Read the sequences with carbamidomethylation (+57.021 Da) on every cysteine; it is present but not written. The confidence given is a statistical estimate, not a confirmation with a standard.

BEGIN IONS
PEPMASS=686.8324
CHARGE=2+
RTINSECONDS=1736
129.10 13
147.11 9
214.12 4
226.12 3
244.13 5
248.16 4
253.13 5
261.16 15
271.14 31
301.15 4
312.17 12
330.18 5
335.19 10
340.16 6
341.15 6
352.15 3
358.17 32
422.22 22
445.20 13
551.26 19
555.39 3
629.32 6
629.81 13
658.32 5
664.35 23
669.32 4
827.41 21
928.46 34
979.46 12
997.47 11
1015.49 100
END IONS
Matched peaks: 147.11 y1 +K; 248.16 y2 +T; 335.19 y3 +S; 422.22 y4 +S; 551.26 y5 +E; 664.35 y6 +I; 827.41 y7 +Y; 928.46 y8 +T; 1015.49 y9 +S; 629.32 y10^2+ +K(+114.04); 358.17 b2 +DK(+114.04); 445.20 b3 +S; 129.10 y1-H2O; 997.47 y9-H2O; 340.16 b2-H2O; 341.15 b2-NH3; 330.18 a2; 352.15 internal STY
Peptide: DK(+114.04)STYIESSTK
Estimated confidence: 99%
Alternative assignments: none close
Chemical formula: C57H93N15O24; Theoretical neutral mass: 1371.6518 Da; Error: -1.1 ppm; Bonds covered: 10 of 10; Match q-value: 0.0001; Protein match: Putative lipid scramblase CLPTM1 (Clptm1, Q8VBZ3); Species: Mus musculus

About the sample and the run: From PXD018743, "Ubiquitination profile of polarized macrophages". Sample: Mus musculus. Conditions of this sample: material: macrophages; treatment: vehicle (PBS); extract: K-ε-GG ubiquitin remnant peptide enrichment. The proteins underwent trypsin digestion. Data were collected with HCD fragmentation on Q Exactive.